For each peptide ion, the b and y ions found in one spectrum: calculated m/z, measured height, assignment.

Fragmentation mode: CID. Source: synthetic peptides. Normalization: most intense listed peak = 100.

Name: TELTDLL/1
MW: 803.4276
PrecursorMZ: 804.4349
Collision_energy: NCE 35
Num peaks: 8
231.098 2 b2
344.182 5 b3
445.229 4 b4
461.261 8 y4
560.256 18 b5
574.345 12 y5
673.340 100 b6
703.387 1 y6

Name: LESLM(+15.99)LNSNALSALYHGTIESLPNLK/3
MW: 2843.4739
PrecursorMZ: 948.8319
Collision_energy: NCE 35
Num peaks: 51
330.166 7 b3
374.240 3 y3
443.250 5 b4
457.271 1 y8(2+)
471.293 12 y4
507.795 2 y9(2+)
536.306 2 y10(2+)
584.377 4 y5
590.285 10 b5
604.835 2 y11(2+)
671.409 9 y6
686.367 9 y12(2+)
703.370 4 b6
742.909 8 y13(2+)
778.428 9 y14(2+)
800.451 13 y7
817.412 20 b7
821.944 14 y15(2+)
878.486 16 y16(2+)
887.446 7 b16(2+)
904.444 15 b8
913.535 15 y8
915.956 10 b17(2+)
966.480 3 b18(2+)
971.026 19 y18(2+)
1014.583 52 y9
1018.487 3 b9
1023.022 3 b19(2+)
1071.604 100 y10
1087.544 3 b20(2+)
1089.525 4 b10
1128.105 86 y21(2+)
1131.060 4 b21(2+)
1187.602 3 b22(2+)
1201.623 78 y22(2+)
1202.609 8 b11
1208.663 12 y11
1236.128 3 b23(2+)
1258.165 15 y23(2+)
1289.641 2 b12
1293.149 10 b24(2+)
1301.681 39 y24(2+)
1349.691 6 b25(2+)
1360.678 2 b13
1366.202 3 y25(2+)
1371.727 7 y12
1473.762 1 b14
1484.811 1 y13
1555.848 2 y14
1636.825 3 b15
1931.953 2 b18

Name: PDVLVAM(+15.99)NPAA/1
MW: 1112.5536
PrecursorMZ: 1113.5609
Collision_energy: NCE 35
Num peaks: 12
372.188 4 y4
519.223 7 y5
524.308 13 b5
590.260 17 y6
595.345 16 b6
689.329 16 y7
742.380 37 b7
802.413 8 y8
856.423 100 b8
901.481 10 y9
953.476 11 b9
1024.513 39 b10